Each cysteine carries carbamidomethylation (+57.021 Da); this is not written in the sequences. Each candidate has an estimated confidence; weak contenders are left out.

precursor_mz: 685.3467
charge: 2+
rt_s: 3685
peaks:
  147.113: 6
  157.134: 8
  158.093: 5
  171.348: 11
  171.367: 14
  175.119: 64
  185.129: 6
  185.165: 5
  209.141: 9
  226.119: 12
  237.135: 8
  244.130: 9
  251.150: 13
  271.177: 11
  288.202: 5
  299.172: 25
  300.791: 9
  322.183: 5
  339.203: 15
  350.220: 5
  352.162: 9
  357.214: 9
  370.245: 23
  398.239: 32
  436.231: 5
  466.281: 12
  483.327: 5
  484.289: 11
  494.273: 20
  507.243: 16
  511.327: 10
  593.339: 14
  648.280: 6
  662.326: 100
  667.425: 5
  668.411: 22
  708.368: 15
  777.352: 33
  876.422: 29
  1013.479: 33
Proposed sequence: DKLHVDPENFR, very strong, 99%
Chemical formula: C60H92N18O19
Precursor mass error: +0.2 ppm
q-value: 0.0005
Precursor neutral mass: 1368.679 Da
Peptide ends: one end was not made by the enzyme
Order not shown by the fragments: D1-K2, P7-E8
Matched peaks: 158.093 [y1-NH3], 175.119 [y1], 209.141 [int HV-CO], 226.119 [b2-H2O], 237.135 [int HV], 244.130 [b2], 251.150 [int LH], 322.183 [y2], 339.203 [b3-H2O], 350.220 [int LHV], 352.162 [int HVD], 357.214 [b3], 436.231 [y3], 494.273 [b4], 507.243 [y8 2+], 593.339 [b5], 662.326 [y5], 708.368 [b6], 777.352 [y6], 876.422 [y7], 1013.479 [y8]

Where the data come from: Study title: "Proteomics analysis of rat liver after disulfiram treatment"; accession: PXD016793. This one is from Rattus norvegicus. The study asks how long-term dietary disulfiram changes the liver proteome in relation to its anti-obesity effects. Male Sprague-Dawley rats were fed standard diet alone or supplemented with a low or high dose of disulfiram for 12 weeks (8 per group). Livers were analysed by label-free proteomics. Sample conditions: strain: Sprague-Dawley; material: liver; treatment: disulfiram; dose: 100 mg/kg body weight; medium: standard diet; time: 12 weeks. Digestion protease: trypsin. Recorded with HCD fragmentation (instrument: Q Exactive).